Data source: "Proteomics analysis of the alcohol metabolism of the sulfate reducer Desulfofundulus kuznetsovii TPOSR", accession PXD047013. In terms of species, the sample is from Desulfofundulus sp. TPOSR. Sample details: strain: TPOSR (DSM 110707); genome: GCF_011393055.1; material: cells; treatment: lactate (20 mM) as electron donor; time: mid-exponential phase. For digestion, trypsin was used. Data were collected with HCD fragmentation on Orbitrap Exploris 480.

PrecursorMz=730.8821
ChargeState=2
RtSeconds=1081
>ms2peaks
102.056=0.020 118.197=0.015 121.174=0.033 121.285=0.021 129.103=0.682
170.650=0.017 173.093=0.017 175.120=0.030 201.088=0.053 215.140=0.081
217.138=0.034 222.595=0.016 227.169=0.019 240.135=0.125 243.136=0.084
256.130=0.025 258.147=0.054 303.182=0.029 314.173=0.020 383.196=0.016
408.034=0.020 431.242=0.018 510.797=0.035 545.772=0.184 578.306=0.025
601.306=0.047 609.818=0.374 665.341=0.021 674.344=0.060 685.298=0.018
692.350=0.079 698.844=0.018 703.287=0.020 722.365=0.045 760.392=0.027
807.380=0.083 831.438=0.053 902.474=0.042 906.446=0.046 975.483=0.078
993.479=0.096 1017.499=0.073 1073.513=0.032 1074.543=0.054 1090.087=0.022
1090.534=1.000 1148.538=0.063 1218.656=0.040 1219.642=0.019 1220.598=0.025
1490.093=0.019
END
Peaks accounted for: [(175.120, "y1 +R"), (303.182, "y3 +AG"), (431.242, "y4 +Q"), (578.306, "y5 +F"), (692.350, "y6 +N"), (807.380, "y7 +D"), (906.446, "y8 +V"), (993.479, "y9 +S"), (1090.534, "y10 +P"), (545.772, "y10^2+"), (609.818, "y11^2+ +K"), (674.344, "y12^2+ +E"), (243.136, "b2 +IE"), (975.483, "y9-H2O"), (1073.513, "y10-NH3"), (601.306, "y11-NH3^2+"), (665.341, "y12-H2O^2+"), (215.140, "a2"), (722.365, "p-NH3^2+"), (240.135, "internal EK-H2O"), (258.147, "internal EK"), (102.056, "imm(E)")]
First choice: IEKPSVDNFQAGR (high)
Molecular formula: C63H101N19O21
Calculated monoisotopic mass: 1459.7419 Da
Precursor mass error: +5.3 ppm
Intensity explained: 63%
Bonds covered: 11 of 12
From protein: Uncharacterized protein (SAMN02745219_03264, A0A1M6LX63)
Protein positions: 8-20
Measured neutral mass: 1459.750 Da